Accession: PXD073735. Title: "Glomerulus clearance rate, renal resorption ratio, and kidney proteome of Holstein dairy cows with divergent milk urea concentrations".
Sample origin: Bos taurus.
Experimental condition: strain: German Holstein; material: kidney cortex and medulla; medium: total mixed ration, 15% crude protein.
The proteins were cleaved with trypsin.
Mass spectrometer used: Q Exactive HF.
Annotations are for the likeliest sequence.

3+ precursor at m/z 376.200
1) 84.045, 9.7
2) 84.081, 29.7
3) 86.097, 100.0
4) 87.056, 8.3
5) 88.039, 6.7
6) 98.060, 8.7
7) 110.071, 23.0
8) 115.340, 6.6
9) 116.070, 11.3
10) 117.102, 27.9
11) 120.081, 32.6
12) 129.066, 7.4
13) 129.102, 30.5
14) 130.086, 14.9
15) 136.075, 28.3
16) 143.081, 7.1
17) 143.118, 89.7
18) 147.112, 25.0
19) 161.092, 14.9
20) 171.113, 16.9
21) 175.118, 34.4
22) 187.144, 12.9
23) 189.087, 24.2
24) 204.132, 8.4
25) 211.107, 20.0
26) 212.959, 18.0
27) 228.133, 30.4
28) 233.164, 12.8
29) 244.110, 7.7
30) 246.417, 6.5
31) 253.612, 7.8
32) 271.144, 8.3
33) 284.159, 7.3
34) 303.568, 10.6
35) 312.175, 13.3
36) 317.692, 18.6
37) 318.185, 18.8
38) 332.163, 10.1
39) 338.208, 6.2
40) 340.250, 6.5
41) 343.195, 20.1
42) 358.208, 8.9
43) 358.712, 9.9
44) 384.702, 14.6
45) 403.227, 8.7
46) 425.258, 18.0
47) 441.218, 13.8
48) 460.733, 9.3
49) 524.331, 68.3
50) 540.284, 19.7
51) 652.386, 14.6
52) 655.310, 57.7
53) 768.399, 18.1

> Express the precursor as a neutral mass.
Take the m/z, subtract 1.00728, multiply what remains by 3, and you get 1125.578 Da.

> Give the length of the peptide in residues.
The peptide has 10 residues.

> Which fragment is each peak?
imm(E-18) 84.045
imm(L/I) 86.097
imm(D) 88.039
imm(H) 110.071
a2 143.118
b2 171.113
y1 175.118
y6^2 384.702
y3 441.218
y4 540.284
y5 655.310
y6 768.399

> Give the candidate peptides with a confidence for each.
AVSTIDVHER
Match probability: 99%
Next best: none close

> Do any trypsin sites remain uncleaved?
None were missed.